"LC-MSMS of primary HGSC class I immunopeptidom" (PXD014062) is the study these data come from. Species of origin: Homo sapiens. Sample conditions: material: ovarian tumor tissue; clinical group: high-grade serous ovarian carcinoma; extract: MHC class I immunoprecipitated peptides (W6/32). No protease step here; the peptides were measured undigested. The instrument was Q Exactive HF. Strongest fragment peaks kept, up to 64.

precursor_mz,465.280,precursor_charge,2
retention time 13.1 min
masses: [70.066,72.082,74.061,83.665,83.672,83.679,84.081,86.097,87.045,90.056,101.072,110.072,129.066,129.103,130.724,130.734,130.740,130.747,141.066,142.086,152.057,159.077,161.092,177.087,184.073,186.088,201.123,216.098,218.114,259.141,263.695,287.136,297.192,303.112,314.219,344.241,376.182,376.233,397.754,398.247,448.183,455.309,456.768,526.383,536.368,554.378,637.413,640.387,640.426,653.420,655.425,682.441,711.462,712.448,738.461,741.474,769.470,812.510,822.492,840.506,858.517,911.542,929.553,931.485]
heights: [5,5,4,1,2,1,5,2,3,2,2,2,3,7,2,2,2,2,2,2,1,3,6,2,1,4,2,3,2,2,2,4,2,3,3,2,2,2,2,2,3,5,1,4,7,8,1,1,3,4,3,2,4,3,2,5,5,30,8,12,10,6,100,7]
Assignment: RVAKVTGGAA (prob. 0.99)
PTMs: none; Elemental formula: C39H72N14O12; Monoisotopic mass: 928.5454 Da; Matched intensity: 69%; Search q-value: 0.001; Protein's organism: Homo sapiens; Residues whose order the peaks leave open: R1-K4
Annotated peaks: 90.056 -> y1 | 161.092 -> y2 | 218.114 -> y3 | 376.182 -> y5 | 455.309 -> b4 | 554.378 -> b5 | 655.425 -> b6 | 712.448 -> b7 | 769.470 -> b8 | 840.506 -> b9 | 536.368 -> b5-H2O | 637.413 -> b6-H2O | 376.233 -> b8-H2O++ | 822.492 -> b9-H2O | 526.383 -> a5 | 741.474 -> a8 | 812.510 -> a9 | 456.768 -> precursor-NH3++ | 929.553 -> precursor | 186.088 -> int. GGA | 216.098 -> int. TGG | 287.136 -> int. TGGA | 72.082 -> imm V | 74.061 -> imm T | 84.081 -> imm K-NH3